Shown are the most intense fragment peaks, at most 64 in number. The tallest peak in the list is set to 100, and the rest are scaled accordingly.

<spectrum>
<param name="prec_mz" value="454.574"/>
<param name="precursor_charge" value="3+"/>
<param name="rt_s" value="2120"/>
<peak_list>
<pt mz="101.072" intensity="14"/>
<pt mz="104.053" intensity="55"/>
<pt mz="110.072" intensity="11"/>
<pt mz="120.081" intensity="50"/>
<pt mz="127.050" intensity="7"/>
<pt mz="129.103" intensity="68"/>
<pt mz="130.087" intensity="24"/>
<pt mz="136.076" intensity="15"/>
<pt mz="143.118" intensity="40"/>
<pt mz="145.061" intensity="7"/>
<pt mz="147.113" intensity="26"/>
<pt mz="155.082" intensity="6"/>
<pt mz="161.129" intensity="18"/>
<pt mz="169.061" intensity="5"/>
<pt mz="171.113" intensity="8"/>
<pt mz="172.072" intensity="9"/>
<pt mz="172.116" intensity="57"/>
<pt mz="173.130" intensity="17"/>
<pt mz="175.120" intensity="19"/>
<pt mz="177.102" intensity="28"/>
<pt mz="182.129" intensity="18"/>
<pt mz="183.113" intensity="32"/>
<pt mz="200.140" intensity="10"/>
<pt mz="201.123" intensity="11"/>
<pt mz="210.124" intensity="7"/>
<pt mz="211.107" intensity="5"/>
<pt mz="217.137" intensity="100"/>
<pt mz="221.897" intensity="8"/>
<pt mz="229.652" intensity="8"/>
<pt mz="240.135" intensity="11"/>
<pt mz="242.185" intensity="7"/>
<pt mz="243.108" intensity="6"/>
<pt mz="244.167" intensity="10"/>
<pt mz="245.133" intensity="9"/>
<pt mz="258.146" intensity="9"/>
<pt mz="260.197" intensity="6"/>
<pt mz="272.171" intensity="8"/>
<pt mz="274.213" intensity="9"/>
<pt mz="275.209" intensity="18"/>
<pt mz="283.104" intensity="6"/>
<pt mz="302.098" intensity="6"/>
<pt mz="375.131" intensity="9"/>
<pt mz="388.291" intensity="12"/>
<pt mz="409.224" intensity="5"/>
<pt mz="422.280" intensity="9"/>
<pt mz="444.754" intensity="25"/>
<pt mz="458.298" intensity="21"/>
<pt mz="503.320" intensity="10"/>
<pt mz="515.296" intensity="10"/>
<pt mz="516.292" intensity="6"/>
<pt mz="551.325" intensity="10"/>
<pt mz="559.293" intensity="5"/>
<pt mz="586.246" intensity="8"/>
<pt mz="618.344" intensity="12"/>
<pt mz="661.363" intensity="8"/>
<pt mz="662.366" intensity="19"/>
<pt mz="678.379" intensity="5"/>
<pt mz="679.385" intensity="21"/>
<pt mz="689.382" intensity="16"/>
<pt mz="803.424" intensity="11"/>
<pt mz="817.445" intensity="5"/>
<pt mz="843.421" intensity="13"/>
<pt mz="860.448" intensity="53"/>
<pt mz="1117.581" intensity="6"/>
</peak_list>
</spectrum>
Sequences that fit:
  MLSGIGNADDLKK (confident)
PTMs: none; Bond coverage: 9 of 12; From protein: Choline dehydrogenase, mitochondrial (CHDH, Q8NE62); Residues: 306-318; Residues whose order the peaks leave open: M1-L2, S3-I5
Peak labels: 217.137 a2 | 129.103 y1-18 | 104.053 immonium M | 860.448 y8 | 147.113 y1 | 130.087 y1-17 | 275.209 y2 | 689.382 y6 | 843.421 y8-17 | 618.344 y5 | 388.291 y3 | 240.135 int(LSG-18) | 803.424 y7 | 503.320 y4 | 245.133 b2 | 258.146 int(LSG) | 1117.581 y11 | 302.098 int(ADD) | 243.108 int(GNA) | 559.293 b6

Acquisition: Sample: Homo sapiens. Method used for fragmentation: HCD.